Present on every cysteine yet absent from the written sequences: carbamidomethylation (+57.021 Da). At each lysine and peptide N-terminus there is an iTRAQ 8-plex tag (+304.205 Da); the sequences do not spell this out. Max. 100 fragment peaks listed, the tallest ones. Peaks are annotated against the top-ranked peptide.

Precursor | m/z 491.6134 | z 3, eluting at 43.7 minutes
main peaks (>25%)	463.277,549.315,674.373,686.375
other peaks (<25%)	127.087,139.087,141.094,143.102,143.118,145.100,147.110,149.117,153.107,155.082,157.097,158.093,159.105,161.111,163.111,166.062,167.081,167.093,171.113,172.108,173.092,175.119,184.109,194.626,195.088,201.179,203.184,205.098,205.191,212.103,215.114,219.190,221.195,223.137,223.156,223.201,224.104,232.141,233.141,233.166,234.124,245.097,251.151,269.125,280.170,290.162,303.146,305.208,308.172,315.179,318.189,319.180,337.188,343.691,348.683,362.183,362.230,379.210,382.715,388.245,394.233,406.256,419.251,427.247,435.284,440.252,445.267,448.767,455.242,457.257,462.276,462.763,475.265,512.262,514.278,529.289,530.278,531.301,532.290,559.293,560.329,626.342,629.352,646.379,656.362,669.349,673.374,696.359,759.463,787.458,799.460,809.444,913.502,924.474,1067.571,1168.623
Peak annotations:
y1	175.12
y2	232.14
y3	379.21
y5	549.32
y6	686.38
y6++	343.69
y7	799.46
y8	913.50
y8++	457.26
y10	1067.57
b1	406.26
b2	463.28
b3	560.33
b4	674.37
b5	787.46
b6++	462.76
y1-NH3	158.09
y2-NH3	215.11
y3-NH3	362.18
y4-NH3	475.27
y5-NH3	532.29
y6-NH3	669.35
b2-H2O	445.27
b4-H2O	656.36
a2	435.28
a5	759.46
int GP-CO	127.09
int GL-CO	143.12
int GP	155.08
int HG-CO	167.09
int GL	171.11
int PN-CO	184.11
int HG	195.09
int FG	205.10
int PN	212.10
int LH-CO	223.16
int LH	251.15
int GPN	269.13
int LHG	308.17
int HGLF	455.24
Ranking:
* TGPNLHGLFGR | 99%
Modified residues: only the fixed ones | Precursor mass error: -1.3 ppm | Share of listed intensity explained: 70% | Cleavages seen: 9 of 10 | Neutral mass: 1471.818 Da | Order taken from the database: G7-L8

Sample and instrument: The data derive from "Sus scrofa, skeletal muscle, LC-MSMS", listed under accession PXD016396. Organism of origin: Sus scrofa domesticus. The protein sample was treated with trypsin for digestion. Spectra were recorded on Orbitrap Fusion using HCD fragmentation.